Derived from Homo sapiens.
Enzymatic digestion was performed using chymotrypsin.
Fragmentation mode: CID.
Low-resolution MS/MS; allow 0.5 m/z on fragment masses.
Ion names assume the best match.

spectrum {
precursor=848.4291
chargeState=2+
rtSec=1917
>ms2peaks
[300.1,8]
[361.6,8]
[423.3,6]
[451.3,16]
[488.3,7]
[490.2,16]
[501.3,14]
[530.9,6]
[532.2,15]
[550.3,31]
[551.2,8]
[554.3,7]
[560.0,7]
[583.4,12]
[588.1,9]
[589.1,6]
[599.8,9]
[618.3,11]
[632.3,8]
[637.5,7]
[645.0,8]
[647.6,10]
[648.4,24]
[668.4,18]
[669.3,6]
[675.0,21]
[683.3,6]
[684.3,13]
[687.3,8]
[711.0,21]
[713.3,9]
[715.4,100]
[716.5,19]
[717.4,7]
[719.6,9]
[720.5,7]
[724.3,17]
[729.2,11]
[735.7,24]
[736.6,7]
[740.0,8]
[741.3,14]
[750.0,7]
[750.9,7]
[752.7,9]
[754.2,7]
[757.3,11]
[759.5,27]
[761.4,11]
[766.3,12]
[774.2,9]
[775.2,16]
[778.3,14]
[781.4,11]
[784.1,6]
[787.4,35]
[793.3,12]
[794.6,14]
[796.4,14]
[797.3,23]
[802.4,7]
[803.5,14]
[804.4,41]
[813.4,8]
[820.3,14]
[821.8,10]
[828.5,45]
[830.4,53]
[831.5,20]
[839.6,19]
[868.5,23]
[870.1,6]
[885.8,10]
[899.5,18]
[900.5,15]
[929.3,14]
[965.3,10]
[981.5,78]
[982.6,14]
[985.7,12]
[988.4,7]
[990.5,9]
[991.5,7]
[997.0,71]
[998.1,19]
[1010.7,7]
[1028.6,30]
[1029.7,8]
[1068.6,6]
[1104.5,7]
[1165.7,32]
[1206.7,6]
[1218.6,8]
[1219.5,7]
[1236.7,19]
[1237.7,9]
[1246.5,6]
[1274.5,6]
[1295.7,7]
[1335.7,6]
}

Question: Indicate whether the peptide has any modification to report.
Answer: Yes, this peptide has carbamidomethylation on C2.

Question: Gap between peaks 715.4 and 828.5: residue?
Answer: Measured gap 113.1 versus residue mass 113.1: a match to leucine or isoleucine (L/I).

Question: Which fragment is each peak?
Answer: 715.4: y6, 981.5: b9, 828.5: y7, 1165.7: y10, 1028.6: y9, 868.5: b8, 797.3: b7, 1236.7: y11, 839.6: prec-18^2, 716.5: y6 M+1, 899.5: y8, 668.4: b6, 982.6: b9 M+1, 583.4: y10^2, 618.3: y5, 1237.7: y11 M+1, 1218.6: y11-18, 1029.7: y9 M+1, 1219.5: y11-18 M+1, 669.3: b6 M+1, 1335.7: y12

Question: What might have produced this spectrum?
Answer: TC(cam)VVAHEALPNRVTE (almost certain, 99%)

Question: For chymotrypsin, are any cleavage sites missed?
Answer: None were missed.

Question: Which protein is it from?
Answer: Immunoglobulin heavy constant mu (IGHM, P01871), residues 412 to 426; number of other genes with the same peptide: 1.